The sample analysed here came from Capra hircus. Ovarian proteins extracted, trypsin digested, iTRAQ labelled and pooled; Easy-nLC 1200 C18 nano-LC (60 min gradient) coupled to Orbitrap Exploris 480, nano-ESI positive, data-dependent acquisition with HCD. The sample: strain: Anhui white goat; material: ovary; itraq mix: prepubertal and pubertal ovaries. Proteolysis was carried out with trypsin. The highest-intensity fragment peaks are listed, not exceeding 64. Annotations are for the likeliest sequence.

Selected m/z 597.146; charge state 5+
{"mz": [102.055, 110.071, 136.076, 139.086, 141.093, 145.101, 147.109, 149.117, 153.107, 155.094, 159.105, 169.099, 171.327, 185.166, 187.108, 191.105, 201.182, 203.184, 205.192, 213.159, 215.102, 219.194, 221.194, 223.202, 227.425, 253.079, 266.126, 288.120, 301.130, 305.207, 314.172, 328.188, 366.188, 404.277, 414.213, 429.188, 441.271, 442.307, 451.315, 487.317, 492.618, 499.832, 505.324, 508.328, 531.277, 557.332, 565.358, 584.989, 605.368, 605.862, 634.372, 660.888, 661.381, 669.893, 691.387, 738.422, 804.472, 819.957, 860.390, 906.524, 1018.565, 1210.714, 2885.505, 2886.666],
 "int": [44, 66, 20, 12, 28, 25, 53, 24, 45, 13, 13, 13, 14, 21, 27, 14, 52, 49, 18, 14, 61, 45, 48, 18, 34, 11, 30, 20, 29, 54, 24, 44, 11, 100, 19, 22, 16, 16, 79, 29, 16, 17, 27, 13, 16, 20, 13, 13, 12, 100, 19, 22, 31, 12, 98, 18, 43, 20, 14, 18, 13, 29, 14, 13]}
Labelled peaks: 451.315 (y1+) | 442.307 (y2++) | 499.832 (y3++) | 557.332 (y4++) | 1210.714 (y5+) | 605.862 (y5++) | 669.893 (y6++) | 738.422 (y7++) | 492.618 (y7+++) | 819.957 (y8++) | 404.277 (b1+) | 505.324 (b2+) | 634.372 (b3+) | 691.387 (b4+) | 804.472 (b5+) | 1018.565 (b7+) | 660.888 (y6-H2O++) | 661.381 (y6-NH3++) | 487.317 (b2-H2O+) | 185.166 (internal LV-CO) | 187.108 (internal VD-CO) | 213.159 (internal LV) | 215.102 (internal VD) | 288.120 (internal TEG) | 301.130 (internal YH) | 414.213 (internal LYH) | 429.188 (internal YHQ) | 441.271 (internal DVIL) | 102.055 (imm(E)) | 110.071 (imm(H)) | 136.076 (imm(Y))
Putative peptide: (itraq8)-VTEGLVDVILYHQPDDK(itraq8)K(itraq8) (very high)
Share of listed intensity explained: 57%
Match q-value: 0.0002
Residues whose order the peaks leave open: V6-D7, V8-L10